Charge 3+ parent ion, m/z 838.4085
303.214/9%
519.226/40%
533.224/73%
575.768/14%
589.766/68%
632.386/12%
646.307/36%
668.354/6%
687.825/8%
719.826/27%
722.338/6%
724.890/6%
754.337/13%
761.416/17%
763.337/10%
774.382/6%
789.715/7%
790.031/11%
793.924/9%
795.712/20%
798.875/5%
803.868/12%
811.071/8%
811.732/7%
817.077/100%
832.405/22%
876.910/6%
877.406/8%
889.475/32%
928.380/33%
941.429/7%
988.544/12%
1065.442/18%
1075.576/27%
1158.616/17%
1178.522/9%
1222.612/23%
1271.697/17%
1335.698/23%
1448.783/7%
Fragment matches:
- y2, 303.214
- y6, 761.416
- y7, 889.475
- y8, 988.544
- y9, 1075.576
- y10, 1222.612
- y11, 1335.698
- y11++, 668.354
- y12, 1448.783
- y12++, 724.890
- b7, 928.380
- b8, 1065.442
- b8++, 533.224
- b9, 1178.522
- b9++, 589.766
- b10++, 646.307
- b11++, 719.826
- b12++, 763.337
- b14++, 876.910
- b15++, 941.429
- y10-CH4SO, 1158.616
- y11-CH4SO, 1271.697
- b12-H2O++, 754.337
- b13-H2O++, 803.868
- parent-CH4SO+++, 817.077
- parent-H2O+++, 832.405
- b14++ M+1, 877.406
First choice: YERDSNYHLLM[Oxidation]SVQESLERK, confident, 99%
Modifications: oxidation on M11; Molecular formula: C107H169N31O37S; Calculated monoisotopic mass: 2512.2016 Da; Bonds covered: 10 of 19; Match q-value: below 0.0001; Source protein: Glutamate dehydrogenase 1, mitochondrial (Glud1, P26443); Residues the ladder does not order: Y1-Y7, S16-E18, R19-K20

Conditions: Source species: Mus musculus. Recorded for this sample: material: primary hepatocytes; genotype: liver-specific Cluh knockout. Enzyme used for proteolysis: trypsin. Note that the data were acquired on Q Exactive with HCD fragmentation.